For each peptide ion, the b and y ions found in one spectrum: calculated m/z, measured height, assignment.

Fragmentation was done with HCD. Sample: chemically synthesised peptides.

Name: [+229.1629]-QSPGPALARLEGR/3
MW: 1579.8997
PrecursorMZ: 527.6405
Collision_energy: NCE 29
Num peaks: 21
175.119 19 y1
232.140 86 y2
351.206 5 y6^2+
358.229 30 b1
361.183 8 y3
407.748 3 y7^2+
445.261 43 b2
474.267 24 y4
491.793 8 y9^2+
520.304 5 y10^2+
554.327 16 b9^2+
568.830 51 y11^2+
599.335 92 b4
610.869 5 b10^2+
612.346 59 y12^2+
675.391 100 b11^2+
703.901 27 b12^2+
767.425 46 b6
880.509 8 b7
951.546 3 b8
1136.653 3 y11

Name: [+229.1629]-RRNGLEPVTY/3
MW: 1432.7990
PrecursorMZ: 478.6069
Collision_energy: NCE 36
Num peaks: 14
182.081 65 y1
271.690 2 b2^2+
283.129 29 y2
328.711 3 b3^2+
357.222 7 b4^2+
386.271 3 b1
413.764 14 b5^2+
478.285 100 b6^2+
479.250 7 y4
526.812 85 b7^2+
576.346 30 b8^2+
626.870 4 b9^2+
955.563 3 b6
1052.616 3 b7

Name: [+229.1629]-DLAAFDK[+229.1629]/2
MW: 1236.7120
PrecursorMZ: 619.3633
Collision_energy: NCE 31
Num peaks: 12
345.197 52 b1
376.276 100 y1
458.281 31 b2
491.303 16 y2
529.318 41 b3
600.355 33 b4
638.371 26 y3
709.408 31 y4
747.424 12 b5
780.445 28 y5
862.451 53 b6
893.529 21 y6

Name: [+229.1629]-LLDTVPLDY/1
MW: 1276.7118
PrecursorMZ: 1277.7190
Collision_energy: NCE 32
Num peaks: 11
297.108 1 y2
343.254 24 b1
456.338 17 b2
507.245 11 y4
571.365 82 b3
606.313 1 y5
672.413 100 b4
771.481 62 b5
868.534 3 b6
981.618 3 b7
1096.645 9 b8

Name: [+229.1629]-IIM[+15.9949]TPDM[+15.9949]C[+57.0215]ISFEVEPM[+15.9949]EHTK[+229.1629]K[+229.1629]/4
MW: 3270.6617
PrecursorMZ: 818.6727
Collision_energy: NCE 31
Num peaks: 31
343.254 6 b1
376.276 8 y1
448.928 10 y7^3+
456.338 9 b2
486.324 5 y4^2+
491.943 2 y8^3+
524.966 2 y9^3+
550.845 3 y5^2+
603.374 14 b3
617.003 5 y11^3+
646.013 5 y12^3+
672.889 64 y7^2+
683.708 2 y13^3+
704.421 51 b4
737.410 19 y8^2+
786.945 56 y9^2+
834.581 2 y3
851.466 34 y10^2+
856.756 3 y17^3+
890.439 2 y18^3+
916.501 24 b6
925.000 35 y11^2+
968.516 100 y12^2+
971.640 2 y4
1025.058 15 y13^2+
1063.536 20 b7
1105.073 8 y14^2+
1223.567 10 b8
1336.651 8 b9
1344.771 5 y7
1423.683 3 b10

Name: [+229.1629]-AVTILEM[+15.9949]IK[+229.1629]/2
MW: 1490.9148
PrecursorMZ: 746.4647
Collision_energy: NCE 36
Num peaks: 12
301.207 100 b1
376.276 80 y1
400.276 87 b2
489.360 45 y2
501.323 77 b3
614.407 80 b4
636.395 22 y3
727.492 66 b5
765.438 10 y4
856.534 79 b6
878.522 14 y5
1092.654 19 y7

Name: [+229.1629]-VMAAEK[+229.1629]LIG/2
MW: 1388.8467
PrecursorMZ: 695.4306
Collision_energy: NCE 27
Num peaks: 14
329.239 24 b1
330.236 2 y4^2+
460.279 10 b2
531.316 6 b3
544.831 14 b6^2+
601.373 46 b7^2+
602.353 5 b4
657.915 100 b8^2+
659.465 7 y4
731.396 9 b5
788.508 3 y5
859.545 6 y6
930.582 8 y7
1061.623 14 y8

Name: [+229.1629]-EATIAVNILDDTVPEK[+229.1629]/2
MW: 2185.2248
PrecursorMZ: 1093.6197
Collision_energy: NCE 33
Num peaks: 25
359.213 12 b1
376.276 22 y1
430.250 11 b2
505.318 2 y2
531.298 23 b3
602.371 100 y3
644.382 22 b4
701.440 6 y4
715.419 29 b5
802.487 10 y5
814.487 18 b6
917.514 7 y6
928.530 12 b7
1032.541 5 y7
1041.614 7 b8
1145.625 4 y8
1154.698 3 b9
1258.709 1 y9
1269.725 3 b10
1372.752 3 y10
1384.752 3 b11
1471.821 2 y11
1485.800 1 b12
1542.858 1 y12
1584.868 2 b13

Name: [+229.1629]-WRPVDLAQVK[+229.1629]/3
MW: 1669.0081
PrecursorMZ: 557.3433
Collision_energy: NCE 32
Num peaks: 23
286.679 6 b2^2+
302.205 1 y3^2+
376.276 27 y1
384.740 2 b4^2+
416.250 1 b1
442.253 100 b5^2+
475.344 26 y2
498.795 10 b6^2+
534.314 16 b7^2+
572.351 3 b2
598.343 26 b8^2+
603.403 20 y3
627.890 2 y9^2+
647.877 9 b9^2+
674.440 15 y4
787.524 36 y5
883.499 5 b5
902.551 2 y6
996.583 2 b6
1067.620 5 b7
1098.672 3 y8
1195.678 3 b8
1294.747 2 b9

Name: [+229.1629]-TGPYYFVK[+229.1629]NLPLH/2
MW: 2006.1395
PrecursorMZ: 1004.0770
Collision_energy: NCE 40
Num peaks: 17
156.077 100 y1
269.161 14 y2
331.218 34 b1
366.214 23 y3
388.239 26 b2
479.298 4 y4
485.292 2 b3
648.355 23 b4
707.910 18 b8^2+
764.932 31 b9^2+
811.419 33 b5
821.474 4 b10^2+
950.598 4 y6
958.487 29 b6
1057.556 15 b7
1414.813 2 b8
1528.856 3 b9